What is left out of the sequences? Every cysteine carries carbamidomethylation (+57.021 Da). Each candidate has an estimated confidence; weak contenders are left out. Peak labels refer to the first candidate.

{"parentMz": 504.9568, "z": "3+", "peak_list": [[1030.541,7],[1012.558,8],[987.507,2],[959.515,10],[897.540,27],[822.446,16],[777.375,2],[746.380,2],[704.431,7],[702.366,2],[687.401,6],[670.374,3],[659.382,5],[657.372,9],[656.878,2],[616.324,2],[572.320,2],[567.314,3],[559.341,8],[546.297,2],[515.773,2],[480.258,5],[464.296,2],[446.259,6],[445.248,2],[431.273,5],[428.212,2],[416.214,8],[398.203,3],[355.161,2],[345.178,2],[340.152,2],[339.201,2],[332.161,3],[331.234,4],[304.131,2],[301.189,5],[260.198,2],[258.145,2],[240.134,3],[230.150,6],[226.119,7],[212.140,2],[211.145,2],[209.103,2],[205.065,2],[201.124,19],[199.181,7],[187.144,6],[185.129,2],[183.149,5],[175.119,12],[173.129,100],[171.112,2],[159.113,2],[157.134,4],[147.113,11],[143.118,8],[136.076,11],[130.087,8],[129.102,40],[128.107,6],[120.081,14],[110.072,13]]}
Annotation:
| m/z | ion |
|---|---|
| 147.113 | y1 +K |
| 260.198 | y2 +I |
| 331.234 | y3 +A |
| 446.259 | y4 +D |
| 559.341 | y5 +I |
| 687.401 | y6 +Q |
| 897.540 | y8 +PL |
| 1012.558 | y9 +D |
| 656.878 | y12++ +ATK |
| 201.124 | b2 +SL |
| 616.324 | b6 |
| 129.102 | y1-H2O |
| 130.087 | y1-NH3 |
| 670.374 | y6-NH3 |
| 173.129 | a2 |
| 157.134 | internal LA-CO |
| 183.149 | internal PL-CO |
| 185.129 | internal LA |
| 211.145 | internal PL |
| 212.140 | internal TK-H2O |
| 230.150 | internal TK |
| 301.189 | internal ATK |
| 339.201 | internal PLQ |
| 345.178 | internal TKD |
| 416.214 | internal ATKD |
| 428.212 | internal QIDA |
| 567.314 | internal PLQID |
Likeliest peptide: SLATKDPLQIDAIK (confident, 99%)
PTMs: none; Error: -4.8 ppm; Explained intensity: 61%

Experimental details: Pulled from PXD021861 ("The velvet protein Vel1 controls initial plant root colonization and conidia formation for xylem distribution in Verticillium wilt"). The material is from Verticillium dahliae JR2. Proteins were digested with trypsin. Instrument for these spectra: Q Exactive HF. Fragment m/z values are singly charged equivalents where a charge could be assigned, and as recorded otherwise.